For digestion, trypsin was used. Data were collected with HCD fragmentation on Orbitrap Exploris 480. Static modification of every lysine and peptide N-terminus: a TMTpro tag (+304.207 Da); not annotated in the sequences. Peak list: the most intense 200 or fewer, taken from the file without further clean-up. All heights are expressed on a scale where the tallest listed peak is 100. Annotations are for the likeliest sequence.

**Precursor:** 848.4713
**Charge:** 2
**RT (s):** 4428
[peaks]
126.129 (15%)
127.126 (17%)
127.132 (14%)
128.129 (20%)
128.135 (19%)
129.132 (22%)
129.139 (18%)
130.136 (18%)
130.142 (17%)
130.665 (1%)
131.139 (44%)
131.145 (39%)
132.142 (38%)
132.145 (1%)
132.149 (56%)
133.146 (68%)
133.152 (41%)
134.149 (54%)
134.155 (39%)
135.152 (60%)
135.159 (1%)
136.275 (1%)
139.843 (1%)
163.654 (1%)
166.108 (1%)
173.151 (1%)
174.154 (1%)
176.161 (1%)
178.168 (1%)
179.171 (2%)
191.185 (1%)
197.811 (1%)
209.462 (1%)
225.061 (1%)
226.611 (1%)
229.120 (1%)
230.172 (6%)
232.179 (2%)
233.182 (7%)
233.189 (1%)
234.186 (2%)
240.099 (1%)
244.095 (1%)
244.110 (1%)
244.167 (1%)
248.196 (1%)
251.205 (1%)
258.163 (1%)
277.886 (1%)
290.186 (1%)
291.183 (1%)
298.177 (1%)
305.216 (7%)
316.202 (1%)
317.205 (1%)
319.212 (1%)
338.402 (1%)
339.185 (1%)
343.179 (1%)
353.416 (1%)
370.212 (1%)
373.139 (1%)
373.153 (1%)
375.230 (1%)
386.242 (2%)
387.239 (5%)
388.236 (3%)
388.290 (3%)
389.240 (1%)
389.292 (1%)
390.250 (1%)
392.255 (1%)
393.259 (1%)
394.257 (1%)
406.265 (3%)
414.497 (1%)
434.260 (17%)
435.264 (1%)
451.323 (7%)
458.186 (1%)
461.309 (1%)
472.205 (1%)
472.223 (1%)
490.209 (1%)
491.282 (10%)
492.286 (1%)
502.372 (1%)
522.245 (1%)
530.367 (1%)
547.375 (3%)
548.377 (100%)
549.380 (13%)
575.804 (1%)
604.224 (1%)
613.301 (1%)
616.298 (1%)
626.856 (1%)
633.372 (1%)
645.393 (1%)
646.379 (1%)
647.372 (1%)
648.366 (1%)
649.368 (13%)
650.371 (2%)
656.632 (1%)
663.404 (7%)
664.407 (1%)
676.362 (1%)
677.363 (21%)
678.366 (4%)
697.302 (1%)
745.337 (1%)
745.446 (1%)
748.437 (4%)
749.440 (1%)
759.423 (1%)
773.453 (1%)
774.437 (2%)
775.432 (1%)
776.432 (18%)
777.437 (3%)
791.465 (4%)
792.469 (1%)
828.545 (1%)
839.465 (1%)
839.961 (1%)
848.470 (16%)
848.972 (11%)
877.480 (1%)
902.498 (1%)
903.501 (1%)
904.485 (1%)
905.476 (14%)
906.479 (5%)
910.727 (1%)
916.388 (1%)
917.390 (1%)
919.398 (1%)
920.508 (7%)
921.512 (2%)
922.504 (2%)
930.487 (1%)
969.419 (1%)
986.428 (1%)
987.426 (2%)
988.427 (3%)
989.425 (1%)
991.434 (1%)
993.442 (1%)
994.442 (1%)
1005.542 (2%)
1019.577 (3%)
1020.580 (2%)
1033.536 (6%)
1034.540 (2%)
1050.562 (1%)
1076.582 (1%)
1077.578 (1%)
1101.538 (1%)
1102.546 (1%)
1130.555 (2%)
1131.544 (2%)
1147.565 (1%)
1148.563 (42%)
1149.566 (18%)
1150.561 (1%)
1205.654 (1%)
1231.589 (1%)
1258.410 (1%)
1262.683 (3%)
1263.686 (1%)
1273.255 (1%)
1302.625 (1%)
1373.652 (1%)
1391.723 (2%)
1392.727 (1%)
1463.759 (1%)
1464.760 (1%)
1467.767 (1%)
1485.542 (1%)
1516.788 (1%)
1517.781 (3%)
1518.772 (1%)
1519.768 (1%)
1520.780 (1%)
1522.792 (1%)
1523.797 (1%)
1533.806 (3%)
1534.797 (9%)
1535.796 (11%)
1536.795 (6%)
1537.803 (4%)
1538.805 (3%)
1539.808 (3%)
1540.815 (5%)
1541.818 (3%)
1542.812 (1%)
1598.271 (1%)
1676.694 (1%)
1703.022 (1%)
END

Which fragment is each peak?
451.32 is y1 +K, 548.38 is y2 +P, 663.40 is y3 +D, 791.47 is y4 +Q, 920.51 is y5 +E, 1019.58 is y6 +V, 1205.65 is y7 +W, 1262.68 is y8 +G, 434.26 is b1 +E, 491.28 is b2 +G, 677.36 is b3 +W, 776.43 is b4 +V, 905.48 is b5 +E, 1033.54 is b6 +Q, 1148.56 is b7 +D, 530.37 is y2-H2O, 645.39 is y3-H2O, 646.38 is y3-NH3, 773.45 is y4-H2O, 774.44 is y4-NH3, 902.50 is y5-H2O, 1130.56 is b7-H2O, 1131.54 is b7-NH3, 406.27 is a1, 649.37 is a3, 748.44 is a4, 877.48 is a5, 1005.54 is a6, 839.47 is precursor-H2O++, 848.47 is precursor++, 229.12 is internal VE, 244.10 is internal QD, 244.11 is internal GW, 343.18 is internal GWV, 373.14 is internal EQD, 472.21 is internal VEQD, 472.22 is internal GWVE, 305.22 is intact tag, 126.13 is tag reporter, 127.13 is tag reporter, 127.13 is tag reporter, 128.13 is tag reporter, 128.14 is tag reporter, 129.13 is tag reporter, 129.14 is tag reporter, 130.14 is tag reporter, 130.14 is tag reporter, 131.14 is tag reporter, 131.15 is tag reporter, 132.14 is tag reporter, 132.15 is tag reporter, 132.15 is tag reporter, 133.15 is tag reporter, 133.15 is tag reporter, 134.15 is tag reporter, 134.16 is tag reporter, 135.15 is tag reporter, 135.16 is tag reporter, 435.26 is b1 isotope, 492.29 is b2 isotope, 549.38 is y2 isotope, 650.37 is a3 isotope, 664.41 is y3 isotope, 678.37 is b3 isotope, 749.44 is a4 isotope, 777.44 is b4 isotope, 792.47 is y4 isotope, 839.96 is precursor-H2O++ isotope, 848.97 is precursor++ isotope, 903.50 is y5-H2O isotope, 906.48 is b5 isotope, 921.51 is y5 isotope, 1020.58 is y6 isotope, 1034.54 is b6 isotope, 1149.57 is b7 isotope, 1150.56 is b7 2nd isotope, 1263.69 is y8 isotope

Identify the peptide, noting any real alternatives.
EGWVEQDPK
ID confidence: confident, 99%

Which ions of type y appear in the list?
y1, y2, y3, y4, y5, y6, y7 and y8.

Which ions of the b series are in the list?
b1, b2, b3, b4, b5, b6 and b7.